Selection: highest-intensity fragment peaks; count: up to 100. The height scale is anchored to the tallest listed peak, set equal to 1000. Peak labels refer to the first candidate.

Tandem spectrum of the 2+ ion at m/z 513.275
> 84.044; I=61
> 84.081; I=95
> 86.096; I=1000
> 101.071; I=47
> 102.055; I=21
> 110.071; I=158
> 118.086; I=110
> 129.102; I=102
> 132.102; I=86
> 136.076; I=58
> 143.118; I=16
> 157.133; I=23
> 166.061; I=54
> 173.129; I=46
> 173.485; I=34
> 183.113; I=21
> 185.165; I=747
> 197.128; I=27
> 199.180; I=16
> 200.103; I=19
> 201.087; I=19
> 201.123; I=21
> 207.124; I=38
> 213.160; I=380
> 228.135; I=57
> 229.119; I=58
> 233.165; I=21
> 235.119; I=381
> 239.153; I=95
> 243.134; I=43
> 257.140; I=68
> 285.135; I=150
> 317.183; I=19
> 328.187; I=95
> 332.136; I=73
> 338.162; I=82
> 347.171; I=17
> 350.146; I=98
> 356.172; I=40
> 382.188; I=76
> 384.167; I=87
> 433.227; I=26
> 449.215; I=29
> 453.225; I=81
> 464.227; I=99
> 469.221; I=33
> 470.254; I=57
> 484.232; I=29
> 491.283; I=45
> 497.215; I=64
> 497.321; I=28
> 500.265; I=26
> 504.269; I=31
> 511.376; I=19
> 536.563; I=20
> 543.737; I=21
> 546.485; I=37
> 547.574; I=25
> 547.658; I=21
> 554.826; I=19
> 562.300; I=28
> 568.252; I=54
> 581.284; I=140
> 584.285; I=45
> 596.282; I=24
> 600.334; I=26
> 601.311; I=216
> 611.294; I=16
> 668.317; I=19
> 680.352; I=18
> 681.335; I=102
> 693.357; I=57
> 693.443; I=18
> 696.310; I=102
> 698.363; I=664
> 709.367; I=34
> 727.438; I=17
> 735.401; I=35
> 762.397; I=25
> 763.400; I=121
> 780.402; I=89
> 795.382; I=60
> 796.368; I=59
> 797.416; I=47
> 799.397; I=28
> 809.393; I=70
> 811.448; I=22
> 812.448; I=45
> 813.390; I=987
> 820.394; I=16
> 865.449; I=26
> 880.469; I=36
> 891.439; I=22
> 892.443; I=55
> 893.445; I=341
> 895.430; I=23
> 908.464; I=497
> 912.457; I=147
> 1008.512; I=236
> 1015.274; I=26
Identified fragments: 84.04 is imm. Q-NH3, 86.10 is imm. L/I, 101.07 is imm. Q, 110.07 is imm. H, 118.09 is y1, 185.17 is a2, 200.10 is AQ internal, 207.12 is PH-CO internal, 213.16 is b2, 228.14 is y2-H2O, 229.12 is y2-NH3, 235.12 is PH internal, 257.14 is HF-CO internal, 285.14 is HF internal, 317.18 is y3, 328.19 is b3, 347.17 is FAQ internal, 350.15 is DPH internal, 356.17 is HFA internal, 382.19 is PHF internal, 449.22 is VDPH internal, 453.23 is PHFA internal, 484.23 is HFAQ internal, 497.22 is DPHF internal, 504.27 is precursor-H2O^2, 562.30 is b5, 581.28 is PHFAQ internal, 584.29 is y5-NH3, 601.31 is y5, 681.34 is y6-NH3, 698.36 is y6, 709.37 is b6, 762.40 is b7-H2O, 780.40 is b7, 795.38 is y7-H2O, 796.37 is y7-NH3, 813.39 is y7, 880.47 is a8, 891.44 is b8-NH3, 895.43 is y8-NH3, 908.46 is b8, 912.46 is y8
Rank 1: LVDPHFAQV
Assignment confidence: very strong
PTMs: none | Elemental formula: C48H72N12O13 | Calculated mass: 1024.5342 Da | Bond coverage: 8 of 8 | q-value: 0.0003 | Protein match: Intermembrane lipid transfer protein VPS13B (VPS13B, Q7Z7G8) | Species: Homo sapiens | Order taken from the database: none

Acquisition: The material is from Homo sapiens. The sample: run type: fraction series; strain: SK-N-MC expressing HLA-A*02:01; material: cells; health: Ewing sarcoma; treatment: untreated; extract: HLA class I peptides (bb7.2 immunoprecipitation); fraction: 10. These are peptides measured without any protease digest. Mass spectrometer used: Orbitrap Fusion.